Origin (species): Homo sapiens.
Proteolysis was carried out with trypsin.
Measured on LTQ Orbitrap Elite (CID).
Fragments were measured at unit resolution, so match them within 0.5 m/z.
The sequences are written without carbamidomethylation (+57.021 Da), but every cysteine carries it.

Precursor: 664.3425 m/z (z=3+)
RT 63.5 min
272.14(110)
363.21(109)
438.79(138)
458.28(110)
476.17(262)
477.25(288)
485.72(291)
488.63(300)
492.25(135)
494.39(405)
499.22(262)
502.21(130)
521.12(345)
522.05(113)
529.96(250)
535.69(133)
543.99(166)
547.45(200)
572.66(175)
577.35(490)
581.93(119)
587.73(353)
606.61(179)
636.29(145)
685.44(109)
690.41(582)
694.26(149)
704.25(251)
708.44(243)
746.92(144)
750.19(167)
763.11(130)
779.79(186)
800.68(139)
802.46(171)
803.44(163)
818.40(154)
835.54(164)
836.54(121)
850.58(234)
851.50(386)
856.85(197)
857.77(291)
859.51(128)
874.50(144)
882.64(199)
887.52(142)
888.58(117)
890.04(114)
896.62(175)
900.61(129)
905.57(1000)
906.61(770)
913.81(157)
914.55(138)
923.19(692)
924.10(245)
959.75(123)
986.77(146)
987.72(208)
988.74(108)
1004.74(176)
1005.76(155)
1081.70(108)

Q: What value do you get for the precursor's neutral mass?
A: It comes to 1990.006 Da, via (m/z − 1.00728) × 3.

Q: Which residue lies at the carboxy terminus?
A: Lysine [K].

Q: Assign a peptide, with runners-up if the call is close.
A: KAIGEMDNQVSQLTSELK
How sure: 0.99

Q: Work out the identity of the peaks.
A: y4-H2O+ 458.28; y4+ 476.17; b9++ 494.39; b5+ 499.22; b10++ 543.99; y5+ 577.35; b11++ 587.73; y6+ 690.41; y13++ 746.92; y7+ 818.40; b8+ 859.51; y8-H2O+ or y16-H2O++ 887.52; y16++ 896.62; y8+ 905.57; b17++ 923.19; y9+ 1004.74

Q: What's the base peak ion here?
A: m/z 905.57 is assigned as y8+, that is, the last 8 residues (SQLTSELK), charge 1+.